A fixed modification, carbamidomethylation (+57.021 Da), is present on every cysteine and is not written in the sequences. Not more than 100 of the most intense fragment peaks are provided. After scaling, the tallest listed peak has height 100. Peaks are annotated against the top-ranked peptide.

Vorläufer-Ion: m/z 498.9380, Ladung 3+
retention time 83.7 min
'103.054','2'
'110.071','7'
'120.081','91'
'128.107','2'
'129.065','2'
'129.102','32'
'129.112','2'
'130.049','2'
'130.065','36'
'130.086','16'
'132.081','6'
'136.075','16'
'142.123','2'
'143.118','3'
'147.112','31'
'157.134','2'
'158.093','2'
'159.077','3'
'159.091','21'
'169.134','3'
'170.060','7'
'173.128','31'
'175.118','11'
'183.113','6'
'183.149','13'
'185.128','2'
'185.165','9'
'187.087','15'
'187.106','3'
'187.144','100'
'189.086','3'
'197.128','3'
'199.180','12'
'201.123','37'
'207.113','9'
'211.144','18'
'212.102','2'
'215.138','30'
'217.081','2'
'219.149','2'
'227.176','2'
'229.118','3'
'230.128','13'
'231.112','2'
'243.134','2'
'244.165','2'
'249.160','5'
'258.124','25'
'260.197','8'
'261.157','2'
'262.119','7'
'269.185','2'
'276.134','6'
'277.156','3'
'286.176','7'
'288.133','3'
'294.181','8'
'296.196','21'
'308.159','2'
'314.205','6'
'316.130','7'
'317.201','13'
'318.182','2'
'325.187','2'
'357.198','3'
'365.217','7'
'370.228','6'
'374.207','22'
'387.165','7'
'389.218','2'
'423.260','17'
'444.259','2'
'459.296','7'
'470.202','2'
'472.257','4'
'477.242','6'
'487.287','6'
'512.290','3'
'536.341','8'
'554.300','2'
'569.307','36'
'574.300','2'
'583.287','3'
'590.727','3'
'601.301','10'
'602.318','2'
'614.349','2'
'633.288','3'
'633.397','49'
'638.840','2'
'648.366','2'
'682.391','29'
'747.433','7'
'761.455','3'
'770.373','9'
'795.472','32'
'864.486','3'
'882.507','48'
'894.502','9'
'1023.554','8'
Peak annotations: 147.112 = y1, 260.197 = y2, 423.260 = y3, 536.341 = y4, 633.397 = y5, 317.201 = y5^2+, 747.433 = y6, 894.502 = y7, 1023.554 = y8, 215.138 = b2, 286.176 = b3, 472.257 = b4, 601.301 = b5, 129.102 = y1-H2O, 130.086 = y1-NH3, 197.128 = b2-H2O, 583.287 = b5-H2O, 187.144 = a2, 444.259 = a4, 157.134 = IA-CO internal, 183.149 = PL-CO internal, 185.128 = IA internal, 211.144 = PL internal, 212.102 = NP internal, 230.128 = AW-CO internal, 249.160 = LY-CO internal, 258.124 = AW internal, 262.119 = FN internal, 277.156 = LY internal, 288.133 = WE-CO internal, 316.130 = WE internal, 325.187 = NPL internal, 374.207 = PLY internal, 387.165 = AWE internal, 487.287 = PLYI internal, 120.081 = Imm-F, 136.075 = Imm-Y, 159.091 = Imm-W
Candidate peptides:
- TIAWEFNPLYIK (very strong, 99%)
PTMs: none
Calculated mass: 1493.7919 Da
Matched intensity: 56%
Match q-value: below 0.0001
Organism: Nasonia vitripennis
Stretches of unproven order: T1-I2

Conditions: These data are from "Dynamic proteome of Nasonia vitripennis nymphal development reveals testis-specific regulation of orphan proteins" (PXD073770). Sample origin: Nasonia vitripennis. The digest was prepared with trypsin. Instrument: Q Exactive HF.